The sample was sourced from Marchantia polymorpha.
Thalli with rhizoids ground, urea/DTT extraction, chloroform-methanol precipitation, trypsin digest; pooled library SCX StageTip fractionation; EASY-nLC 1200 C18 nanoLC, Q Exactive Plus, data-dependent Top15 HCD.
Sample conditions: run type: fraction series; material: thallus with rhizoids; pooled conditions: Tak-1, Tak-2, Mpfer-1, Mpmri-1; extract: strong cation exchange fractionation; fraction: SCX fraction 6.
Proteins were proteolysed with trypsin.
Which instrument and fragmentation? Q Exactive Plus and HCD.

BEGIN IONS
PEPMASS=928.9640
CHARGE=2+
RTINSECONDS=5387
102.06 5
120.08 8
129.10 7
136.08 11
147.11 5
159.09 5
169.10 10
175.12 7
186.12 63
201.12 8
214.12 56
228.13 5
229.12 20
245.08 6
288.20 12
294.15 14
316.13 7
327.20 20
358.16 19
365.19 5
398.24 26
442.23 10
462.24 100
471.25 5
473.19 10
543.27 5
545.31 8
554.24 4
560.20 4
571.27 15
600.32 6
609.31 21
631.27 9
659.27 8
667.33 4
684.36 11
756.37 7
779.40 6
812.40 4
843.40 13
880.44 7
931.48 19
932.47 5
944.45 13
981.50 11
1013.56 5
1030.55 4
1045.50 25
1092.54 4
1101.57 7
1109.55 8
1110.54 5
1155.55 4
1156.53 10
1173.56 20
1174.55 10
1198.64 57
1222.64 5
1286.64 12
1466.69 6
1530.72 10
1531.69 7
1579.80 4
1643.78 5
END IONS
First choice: NVLDELQTTSFFPAM(ox)K - 0.90
Modifications: oxidation on M15; Formula: C83H129N19O27S; Monoisotopic mass: 1855.9026 Da; Error: +5.8 ppm; Share of listed intensity explained: 72%; Cleavages seen: 14 of 15; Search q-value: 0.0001; From protein: Uncharacterized protein (Mp_3g24700, A0AAF6B4F7); Protein positions: 208-223; Neutral mass: 1855.913 Da; Order taken from the database: N1-V2
Fragment matches:
102.06	immonium E
120.08	immonium F
129.10	y1-H2O
147.11	y1
169.10	internal PA
186.12	a2
201.12	internal LD-CO
214.12	b2
229.12	internal LD
245.08	internal DE
294.15	y2
316.13	internal PAM(ox)
327.20	b3
358.16	internal LDE
365.19	y3
398.24	y4-CH4SO
442.23	b4
462.24	y4
471.25	internal LDEL
543.27	a5
545.31	y5-CH4SO
554.24	b5-NH3
571.27	b5
609.31	y5
667.33	b6-NH3
684.36	b6
756.37	y6
779.40	y7-CH4SO
843.40	y7
944.45	y8
981.50	y9-CH4SO
1045.50	y9
1155.55	y10-H2O
1156.53	y10-NH3
1173.56	y10
1222.64	y11-CH4SO
1286.64	y11
1530.72	y13
1579.80	y14-CH4SO